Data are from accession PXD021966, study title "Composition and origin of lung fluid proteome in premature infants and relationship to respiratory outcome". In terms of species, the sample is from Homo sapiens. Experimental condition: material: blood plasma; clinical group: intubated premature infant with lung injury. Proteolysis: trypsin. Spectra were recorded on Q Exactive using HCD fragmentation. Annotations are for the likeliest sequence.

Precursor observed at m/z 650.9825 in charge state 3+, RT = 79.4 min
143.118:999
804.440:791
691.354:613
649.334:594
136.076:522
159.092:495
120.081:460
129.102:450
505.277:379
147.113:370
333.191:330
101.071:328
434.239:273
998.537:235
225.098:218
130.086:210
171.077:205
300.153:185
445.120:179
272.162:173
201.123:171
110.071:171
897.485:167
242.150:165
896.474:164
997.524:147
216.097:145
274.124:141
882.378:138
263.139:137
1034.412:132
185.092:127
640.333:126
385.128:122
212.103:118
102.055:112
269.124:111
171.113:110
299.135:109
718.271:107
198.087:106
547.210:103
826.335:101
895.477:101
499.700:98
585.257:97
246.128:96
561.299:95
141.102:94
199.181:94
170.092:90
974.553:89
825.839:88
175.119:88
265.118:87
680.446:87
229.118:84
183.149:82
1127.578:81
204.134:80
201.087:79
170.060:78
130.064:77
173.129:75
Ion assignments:
- y1+ +K, 147.113
- y2+ +W, 333.191
- y3+ +T, 434.239
- y4+ +A, 505.277
- y5+ +W, 691.354
- y6+ +I, 804.440
- y8+ +GI, 974.553
- b2+ +(cam)-AS, 216.097
- b6+, 585.257
- b10+, 1034.412
- y1-H2O+, 129.102
- y1-NH3+, 130.086
- b2-H2O+, 198.087
- b3-H2O+, 299.135
- a1+, 101.071
- internal PNG, 269.124
- internal PNGYD, 547.210
- imm. Y, 136.076
- imm. W, 159.092
Candidate: (cam)-ASTPNGYDNGIIWATWK (prob. 70%)
Neutral mass: 1949.926 Da